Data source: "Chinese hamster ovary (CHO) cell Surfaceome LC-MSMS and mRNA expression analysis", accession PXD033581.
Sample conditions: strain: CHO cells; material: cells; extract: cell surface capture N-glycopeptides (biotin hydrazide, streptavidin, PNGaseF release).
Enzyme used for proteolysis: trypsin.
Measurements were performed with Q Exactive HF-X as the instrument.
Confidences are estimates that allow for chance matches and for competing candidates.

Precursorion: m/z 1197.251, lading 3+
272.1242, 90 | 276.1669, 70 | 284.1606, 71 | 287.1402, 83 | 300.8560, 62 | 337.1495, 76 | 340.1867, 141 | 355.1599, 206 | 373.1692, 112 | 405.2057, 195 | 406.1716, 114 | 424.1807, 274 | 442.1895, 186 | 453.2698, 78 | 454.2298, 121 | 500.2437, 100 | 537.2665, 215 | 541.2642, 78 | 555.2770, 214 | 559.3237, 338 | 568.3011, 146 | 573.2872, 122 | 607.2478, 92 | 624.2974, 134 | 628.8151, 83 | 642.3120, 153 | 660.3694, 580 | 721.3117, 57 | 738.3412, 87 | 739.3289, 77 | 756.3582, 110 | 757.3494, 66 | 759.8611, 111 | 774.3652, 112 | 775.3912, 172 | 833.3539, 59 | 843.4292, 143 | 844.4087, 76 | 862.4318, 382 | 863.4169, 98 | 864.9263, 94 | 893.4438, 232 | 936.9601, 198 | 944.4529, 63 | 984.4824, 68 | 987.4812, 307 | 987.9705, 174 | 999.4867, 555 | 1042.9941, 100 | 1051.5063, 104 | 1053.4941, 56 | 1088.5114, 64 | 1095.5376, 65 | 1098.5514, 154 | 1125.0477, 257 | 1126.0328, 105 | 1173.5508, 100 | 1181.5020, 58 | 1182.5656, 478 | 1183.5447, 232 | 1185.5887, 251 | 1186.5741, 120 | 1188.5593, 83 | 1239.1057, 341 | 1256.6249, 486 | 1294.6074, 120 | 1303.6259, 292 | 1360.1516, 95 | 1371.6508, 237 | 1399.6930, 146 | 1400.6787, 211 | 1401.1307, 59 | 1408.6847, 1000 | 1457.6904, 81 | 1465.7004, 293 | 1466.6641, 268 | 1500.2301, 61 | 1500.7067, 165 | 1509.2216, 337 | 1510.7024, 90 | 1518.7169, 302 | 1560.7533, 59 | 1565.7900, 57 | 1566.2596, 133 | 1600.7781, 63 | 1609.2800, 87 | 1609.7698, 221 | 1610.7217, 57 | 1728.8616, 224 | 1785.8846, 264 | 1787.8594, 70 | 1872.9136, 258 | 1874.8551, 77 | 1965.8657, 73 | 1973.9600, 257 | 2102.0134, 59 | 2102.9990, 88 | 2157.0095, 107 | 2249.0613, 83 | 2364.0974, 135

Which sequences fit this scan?
- EAATSLSNPIEIDFQTSGPIFN[+0.9840]ASVHSDTPSVTR (prob. 99%)

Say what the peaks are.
[(1408.6847, "y26²⁺"), (660.3694, "y6"), (999.4867, "y9"), (1256.6249, "y12"), (1182.5656, "y22²⁺"), (862.4318, "y8"), (1239.1057, "y23²⁺"), (559.3237, "y5"), (1509.2216, "y28²⁺"), (987.4812, "y19²⁺"), (1518.7169, "y14"), (1465.7004, "b28²⁺"), (1303.6259, "y24²⁺"), (1785.8846, "y17"), (1872.9136, "y18"), (1973.9600, "y19"), (1125.0477, "y21²⁺"), (1185.5887, "y11"), (1371.6508, "y13"), (893.4438, "y17²⁺"), (1728.8616, "y16"), (1609.7698, "y30²⁺ isotope"), (555.2770, "b6-H2O"), (355.1599, "b4-H2O"), (936.9601, "y18²⁺"), (442.1895, "b5-H2O"), (775.3912, "y7"), (1500.7067, "y14-H2O"), (1098.5514, "y10"), (642.3120, "b7-H2O"), (1399.6930, "y26-H2O²⁺"), (568.3011, "internal PIEID"), (340.1867, "internal PIE"), (2364.0974, "y22"), (573.2872, "b6"), (454.2298, "internal NPIE"), (1294.6074, "y24-H2O²⁺"), (373.1692, "b4"), (774.3652, "b8"), (759.8611, "y14²⁺"), (756.3582, "b8-H2O"), (1051.5063, "y20²⁺"), (1042.9941, "y20-NH3²⁺"), (1173.5508, "y22-H2O²⁺"), (500.2437, "y9²⁺"), (1360.1516, "y25²⁺"), (864.9263, "y16²⁺"), (272.1242, "b3"), (2102.9990, "y20 isotope"), (1609.2800, "y30²⁺"), (628.8151, "y12²⁺"), (2249.0613, "y21"), (453.2698, "internal PIEI"), (541.2642, "y10-NH3²⁺"), (844.4087, "y8-H2O"), (284.1606, "internal PSV"), (276.1669, "y2"), (1787.8594, "b17-NH3"), (984.4824, "b10"), (757.3494, "b8-NH3"), (1095.5376, "b11-H2O"), (1600.7781, "y30-NH3²⁺"), (1500.2301, "y28-H2O²⁺"), (2102.0134, "y20"), (1565.7900, "y29²⁺")]

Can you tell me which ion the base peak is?
The ion y26²⁺ gives the peak at m/z 1408.6847; it corresponds to the last 26 residues (PIEIDFQTSGPIFNASVHSDTPSVTR), charge 2+.

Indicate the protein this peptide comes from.
Prostaglandin F2 receptor negative regulator (Ptgfrn, A0A9J7J584), residues 826 to 859.